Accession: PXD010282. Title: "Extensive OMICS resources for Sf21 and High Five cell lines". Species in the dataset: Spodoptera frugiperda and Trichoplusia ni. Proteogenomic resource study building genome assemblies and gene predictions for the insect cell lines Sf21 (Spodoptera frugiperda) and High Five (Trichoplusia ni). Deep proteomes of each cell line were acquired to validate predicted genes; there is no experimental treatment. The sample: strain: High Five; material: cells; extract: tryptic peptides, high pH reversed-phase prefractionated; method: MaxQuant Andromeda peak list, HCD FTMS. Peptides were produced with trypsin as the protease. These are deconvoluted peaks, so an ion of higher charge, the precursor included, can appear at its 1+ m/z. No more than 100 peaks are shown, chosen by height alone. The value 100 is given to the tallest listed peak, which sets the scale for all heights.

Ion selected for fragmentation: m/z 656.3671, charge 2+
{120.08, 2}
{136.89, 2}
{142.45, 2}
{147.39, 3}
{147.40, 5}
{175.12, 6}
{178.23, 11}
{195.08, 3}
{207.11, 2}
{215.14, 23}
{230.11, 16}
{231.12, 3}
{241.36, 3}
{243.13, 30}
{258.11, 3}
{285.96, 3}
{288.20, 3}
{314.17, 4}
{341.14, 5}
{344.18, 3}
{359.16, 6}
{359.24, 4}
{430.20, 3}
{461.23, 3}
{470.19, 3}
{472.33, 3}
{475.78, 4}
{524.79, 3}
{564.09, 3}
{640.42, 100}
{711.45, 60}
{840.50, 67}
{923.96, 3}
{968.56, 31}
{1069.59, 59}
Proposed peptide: IETQEAPALALR
Reliability: 99%
Also possible: none close
Elemental formula: C57H98N16O19; Calculated mass: 1310.7194 Da; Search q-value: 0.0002; Source protein: NudC domain-containing protein 1 (LOC113493680, A0A7E5VGN7); Taxon: Trichoplusia ni; Precursor neutral mass: 1310.720 Da
Assignments:
175.12  y1
288.20  y2
359.24  y3
472.33  y4
640.42  y6
711.45  y7
840.50  y8
968.56  y9
1069.59  y10
243.13  b2
344.18  b3
475.78  y9-H2O^2+
215.14  a2
230.11  internal TQ
258.11  internal QE
341.14  internal ETQ-H2O
359.16  internal ETQ
430.20  internal TQEA
231.12  internal TQ isotope